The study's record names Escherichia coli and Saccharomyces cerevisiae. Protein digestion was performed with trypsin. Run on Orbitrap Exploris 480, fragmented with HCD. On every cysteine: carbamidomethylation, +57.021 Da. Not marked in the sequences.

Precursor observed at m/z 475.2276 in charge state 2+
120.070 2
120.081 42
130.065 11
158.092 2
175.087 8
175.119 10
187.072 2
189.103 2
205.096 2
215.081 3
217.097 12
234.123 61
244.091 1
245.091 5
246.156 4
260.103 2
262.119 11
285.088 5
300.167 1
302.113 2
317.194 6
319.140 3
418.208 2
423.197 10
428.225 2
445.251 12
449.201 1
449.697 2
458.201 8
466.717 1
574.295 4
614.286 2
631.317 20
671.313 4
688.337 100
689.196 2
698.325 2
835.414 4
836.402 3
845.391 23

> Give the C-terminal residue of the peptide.
That is arginine (R).

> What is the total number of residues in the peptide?
9 amino acid residues.

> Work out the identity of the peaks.
y_1 +R at 175.119, y_2 +A at 246.156, y_3 +A at 317.194, y_4 +Q at 445.251, y_5 +E at 574.295, y_6 +G at 631.317, y_7 +G at 688.337, y_8 +F at 835.414, y_8^2 at 418.208, b_2 +NF at 262.119, b_3 +G at 319.140, y_1-17 at 158.092, y_3-17 at 300.167, y_4-17 at 428.225, y_6-17 at 614.286, y_7-17 at 671.313, b_2-17 at 245.091, b_3-17 at 302.113, a_2 at 234.123, prec-17^2 at 466.717, internal GE at 187.072, internal FG at 205.096, internal GGE at 244.091, immonium F at 120.081

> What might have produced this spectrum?
  NFGGEQAAR, probability 0.99